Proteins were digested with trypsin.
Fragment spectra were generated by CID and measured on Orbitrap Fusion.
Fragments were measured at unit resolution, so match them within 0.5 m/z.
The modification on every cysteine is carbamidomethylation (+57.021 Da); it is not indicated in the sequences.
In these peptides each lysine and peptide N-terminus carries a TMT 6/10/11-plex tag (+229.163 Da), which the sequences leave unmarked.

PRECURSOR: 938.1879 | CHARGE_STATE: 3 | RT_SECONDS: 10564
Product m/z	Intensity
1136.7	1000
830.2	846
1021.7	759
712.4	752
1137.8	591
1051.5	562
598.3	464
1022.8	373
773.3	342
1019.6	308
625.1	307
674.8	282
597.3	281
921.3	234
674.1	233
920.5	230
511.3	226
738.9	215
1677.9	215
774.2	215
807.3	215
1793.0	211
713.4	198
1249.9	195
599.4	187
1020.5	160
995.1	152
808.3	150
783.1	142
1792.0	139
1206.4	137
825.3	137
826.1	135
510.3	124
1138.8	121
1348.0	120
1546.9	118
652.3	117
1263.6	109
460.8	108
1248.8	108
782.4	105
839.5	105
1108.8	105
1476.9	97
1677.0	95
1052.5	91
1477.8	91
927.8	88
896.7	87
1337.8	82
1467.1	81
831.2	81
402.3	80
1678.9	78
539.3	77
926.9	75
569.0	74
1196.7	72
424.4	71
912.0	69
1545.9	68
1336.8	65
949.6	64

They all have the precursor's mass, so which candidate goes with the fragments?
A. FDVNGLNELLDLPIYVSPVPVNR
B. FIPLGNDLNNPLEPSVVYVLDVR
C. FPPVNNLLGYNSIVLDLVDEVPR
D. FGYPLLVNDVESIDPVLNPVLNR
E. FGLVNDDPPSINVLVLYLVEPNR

Candidate D. Ion matches (b and y): 1 for A, 0 for B, 1 for C, 22 for D and 1 for E.

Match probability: 0.99
Explained peaks: 1136.7 -> y10 | 830.2 -> b13-H2O++ | 1021.7 -> y9 | 712.4 -> y6 | 1137.8 -> y10 M+1 | 1051.5 -> b17++ | 598.3 -> y5 | 1022.8 -> y9 M+1 | 773.3 -> b12-H2O++ | 1019.6 -> b7 | 625.1 -> y11++ or b9++ | 597.3 -> b3 | 920.5 -> b6 | 511.3 -> y9++ | 738.9 -> b11++ | 807.3 -> b5 | 713.4 -> y6 M+1 | 599.4 -> y5 M+1 | 1020.5 -> b7 M+1 | 783.1 -> y14++ | 1792.0 -> b14 | 1206.4 -> b20++ | 825.3 -> y7 | 510.3 -> b7++ | 460.8 -> b6++ | 782.4 -> b12++ | 1108.8 -> y20++ | 1476.9 -> b11 | 1677.0 -> b13 | 1477.8 -> b11 M+1 | 896.7 -> b14++ | 402.3 -> y3 | 569.0 -> y10++ | 1545.9 -> b12-H2O | 1336.8 -> y12